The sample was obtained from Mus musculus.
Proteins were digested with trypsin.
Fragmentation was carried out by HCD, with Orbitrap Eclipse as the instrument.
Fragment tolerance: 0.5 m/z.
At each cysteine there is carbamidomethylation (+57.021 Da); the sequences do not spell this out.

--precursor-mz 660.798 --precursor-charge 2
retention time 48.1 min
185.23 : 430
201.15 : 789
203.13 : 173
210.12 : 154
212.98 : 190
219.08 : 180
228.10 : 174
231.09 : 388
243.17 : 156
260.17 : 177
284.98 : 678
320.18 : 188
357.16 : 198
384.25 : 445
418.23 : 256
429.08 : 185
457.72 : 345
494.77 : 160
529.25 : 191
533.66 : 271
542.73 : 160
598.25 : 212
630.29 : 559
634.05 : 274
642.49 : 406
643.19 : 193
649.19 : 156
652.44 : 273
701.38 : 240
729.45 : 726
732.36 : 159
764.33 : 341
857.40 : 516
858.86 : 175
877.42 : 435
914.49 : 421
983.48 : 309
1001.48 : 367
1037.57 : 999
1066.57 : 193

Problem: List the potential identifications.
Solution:
1) FHVMDVQGSTEA: secure

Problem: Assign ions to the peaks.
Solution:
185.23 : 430 unassigned
201.15 : 789 y_2-H2O
203.13 : 173 unassigned
210.12 : 154 unassigned
212.98 : 190 unassigned
219.08 : 180 y_2
228.10 : 174 unassigned
231.09 : 388 unassigned
243.17 : 156 unassigned
260.17 : 177 unassigned
284.98 : 678 unassigned
320.18 : 188 y_3
357.16 : 198 unassigned
384.25 : 445 b_3
418.23 : 256 unassigned
429.08 : 185 unassigned
457.72 : 345 b_8++
494.77 : 160 unassigned
529.25 : 191 unassigned
533.66 : 271 unassigned
542.73 : 160 unassigned
598.25 : 212 unassigned
630.29 : 559 b_5
634.05 : 274 unassigned
642.49 : 406 unassigned
643.19 : 193 unassigned
649.19 : 156 unassigned
652.44 : 273 unassigned
701.38 : 240 a_6
729.45 : 726 b_6
732.36 : 159 unassigned
764.33 : 341 unassigned
857.40 : 516 b_7
858.86 : 175 unassigned
877.42 : 435 unassigned
914.49 : 421 b_8
983.48 : 309 b_9-H2O
1001.48 : 367 b_9
1037.57 : 999 unassigned
1066.57 : 193 unassigned

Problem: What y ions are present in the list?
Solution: y2 and y3.